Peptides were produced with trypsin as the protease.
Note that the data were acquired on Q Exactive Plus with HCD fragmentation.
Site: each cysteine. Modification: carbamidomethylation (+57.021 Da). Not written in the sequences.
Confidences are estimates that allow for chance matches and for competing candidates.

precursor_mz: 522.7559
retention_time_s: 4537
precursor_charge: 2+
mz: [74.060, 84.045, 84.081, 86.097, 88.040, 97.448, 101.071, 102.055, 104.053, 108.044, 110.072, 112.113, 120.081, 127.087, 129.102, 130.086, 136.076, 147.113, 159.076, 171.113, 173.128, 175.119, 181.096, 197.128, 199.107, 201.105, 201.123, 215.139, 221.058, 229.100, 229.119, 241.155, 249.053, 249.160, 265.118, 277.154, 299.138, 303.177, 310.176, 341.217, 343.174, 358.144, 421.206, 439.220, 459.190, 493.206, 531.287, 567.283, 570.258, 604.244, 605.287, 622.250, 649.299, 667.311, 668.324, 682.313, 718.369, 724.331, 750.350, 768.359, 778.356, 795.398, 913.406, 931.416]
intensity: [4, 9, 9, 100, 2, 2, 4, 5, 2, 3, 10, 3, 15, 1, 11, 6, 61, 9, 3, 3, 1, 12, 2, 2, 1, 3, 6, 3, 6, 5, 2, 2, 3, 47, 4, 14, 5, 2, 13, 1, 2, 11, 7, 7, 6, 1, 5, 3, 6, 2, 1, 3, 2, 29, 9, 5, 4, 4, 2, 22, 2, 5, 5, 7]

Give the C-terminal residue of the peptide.
Residue: lysine (K).

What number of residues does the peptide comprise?
The peptide is 8 residues long.

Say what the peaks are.
147.113 is y1, 310.176 is y2, 439.220 is y3, 570.258 is y4, 667.311 is y5, 768.359 is y6, 931.416 is y7, 277.154 is b2, 129.102 is y1-H2O, 130.086 is y1-NH3, 421.206 is y3-H2O, 649.299 is y5-H2O, 750.350 is y6-H2O, 913.406 is y7-H2O, 249.160 is a2, 171.113 is internal TP-CO, 181.096 is internal TP-H2O, 199.107 is internal TP, 201.105 is internal PM-CO, 229.100 is internal PM, 265.118 is internal YT, 358.144 is internal PME, 459.190 is internal TPME, 74.060 is imm T, 84.045 is imm E-H2O, 84.081 is imm K-NH3, 86.097 is imm L/I, 102.055 is imm E, 104.053 is imm M, 136.076 is imm Y

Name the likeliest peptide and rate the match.
IYTPMEYK, 99%

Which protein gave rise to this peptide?
Isocitrate dehydrogenase [NAD] subunit, mitochondrial (Idh3b, Q91VA7), residues 114 to 121.

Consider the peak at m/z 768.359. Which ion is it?
At m/z 768.359: y6, corresponding to the last 6 residues (TPMEYK), charge 1+.

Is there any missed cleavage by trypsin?
No, none.

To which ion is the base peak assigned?
m/z 86.097: imm L/I, the immonium ion of leucine or isoleucine.